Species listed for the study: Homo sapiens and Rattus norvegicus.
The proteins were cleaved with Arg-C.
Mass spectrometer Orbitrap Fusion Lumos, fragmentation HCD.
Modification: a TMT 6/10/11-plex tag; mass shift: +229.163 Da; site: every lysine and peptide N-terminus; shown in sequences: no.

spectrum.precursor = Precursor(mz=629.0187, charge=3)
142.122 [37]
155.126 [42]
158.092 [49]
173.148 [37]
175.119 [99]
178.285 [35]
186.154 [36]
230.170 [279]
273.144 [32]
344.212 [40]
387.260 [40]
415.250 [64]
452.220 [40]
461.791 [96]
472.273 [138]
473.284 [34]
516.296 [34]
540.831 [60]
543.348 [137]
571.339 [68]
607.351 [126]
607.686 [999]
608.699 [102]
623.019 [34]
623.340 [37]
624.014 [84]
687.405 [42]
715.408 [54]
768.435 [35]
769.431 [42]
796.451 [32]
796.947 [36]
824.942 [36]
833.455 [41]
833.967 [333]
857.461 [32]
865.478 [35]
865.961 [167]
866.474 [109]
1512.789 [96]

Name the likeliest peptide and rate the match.
GGAGVGSM[+15.9949]TKIYGGR (confidence 99%)

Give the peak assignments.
{"y1-NH3": 158.092, "y1": 175.119, "whole tag": 230.170, "b2": 344.212, "a3": 387.260, "b3": 415.250, "y4": 452.220, "y6++": 461.791, "b4": 472.273, "a5": 543.348, "b5": 571.339, "p-CH4SO+++": 607.686, "p-H2O+++": 623.019, "p-NH3+++": 623.340}

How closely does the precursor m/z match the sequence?
Calculation gives m/z 629.0170, hence an error of +2.6 ppm.

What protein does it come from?
Small ribosomal subunit protein eS19 (RPS19, P39019, Homo sapiens), residues 68 to 82 (not unique: other genes encoding it, 5).